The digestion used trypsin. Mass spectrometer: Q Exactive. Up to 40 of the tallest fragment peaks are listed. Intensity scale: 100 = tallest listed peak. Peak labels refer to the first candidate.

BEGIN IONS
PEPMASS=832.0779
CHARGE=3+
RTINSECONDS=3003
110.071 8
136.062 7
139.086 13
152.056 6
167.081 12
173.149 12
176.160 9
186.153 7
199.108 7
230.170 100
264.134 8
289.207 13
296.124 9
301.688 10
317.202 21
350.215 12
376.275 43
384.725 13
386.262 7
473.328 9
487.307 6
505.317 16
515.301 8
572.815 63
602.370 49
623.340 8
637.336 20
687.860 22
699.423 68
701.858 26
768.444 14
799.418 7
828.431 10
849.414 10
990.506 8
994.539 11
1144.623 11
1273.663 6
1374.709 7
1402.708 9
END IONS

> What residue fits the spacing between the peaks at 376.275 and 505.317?
Between the peaks lies a gap of 129.042, matching glutamate (E), for which the residue mass is 129.043.

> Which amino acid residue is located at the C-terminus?
Residue: lysine (K).

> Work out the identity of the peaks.
ion	m/z
y_1 +K(tmt)	376.28
y_2 +E	505.32
y_3 +P	602.37
y_3^2+	301.69
y_4 +P	699.42
y_4^2+	350.22
b_1 +(tmt)-S	317.20
b_3^2+ +PK(tmt)	386.26
b_5^2+ +EE	515.30
b_6 +D	1144.62
b_6^2+	572.82
b_7 +E	1273.66
b_7^2+	637.34
b_8 +E	1402.71
b_8^2+	701.86
y_2-18	487.31
y_5-98	768.44
y_5-98^2+	384.73
y_7-98	994.54
b_11-98^2+	849.41
a_1	289.21
a_8	1374.71
parent-98^3+	799.42
int. PK(tmt)EED	828.43
intact tag	230.17

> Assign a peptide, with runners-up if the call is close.
(tmt)-SPK(tmt)EEDEEPES(ph)PPEK(tmt)
Estimated confidence: near certain, 99%
Next best: none